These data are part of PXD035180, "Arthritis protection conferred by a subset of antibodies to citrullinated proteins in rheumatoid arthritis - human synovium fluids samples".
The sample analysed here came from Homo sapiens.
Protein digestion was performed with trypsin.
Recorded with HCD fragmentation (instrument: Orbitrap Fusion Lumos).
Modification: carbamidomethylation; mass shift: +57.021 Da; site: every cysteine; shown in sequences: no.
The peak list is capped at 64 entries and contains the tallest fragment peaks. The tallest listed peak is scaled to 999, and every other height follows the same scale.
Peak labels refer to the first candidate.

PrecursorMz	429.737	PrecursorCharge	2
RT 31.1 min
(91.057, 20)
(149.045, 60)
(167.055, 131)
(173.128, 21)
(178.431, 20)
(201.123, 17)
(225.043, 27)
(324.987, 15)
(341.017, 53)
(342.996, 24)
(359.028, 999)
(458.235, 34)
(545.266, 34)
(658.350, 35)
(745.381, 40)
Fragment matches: 173.128 a(2) | 201.123 b(2) | 458.235 y(4) | 545.266 y(5) | 658.350 y(6) | 745.381 y(7)
Likeliest peptide: LSLSPGER (prob. 90%)
Modified residues: none; Formula: C36H63N11O13; Monoisotopic mass: 857.4607 Da; Intensity explained: 12%; Bond coverage: 4 of 7; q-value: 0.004; Measured neutral mass: 857.459 Da; Cleavage: one end was not made by the enzyme; Stretches of unproven order: P5-R8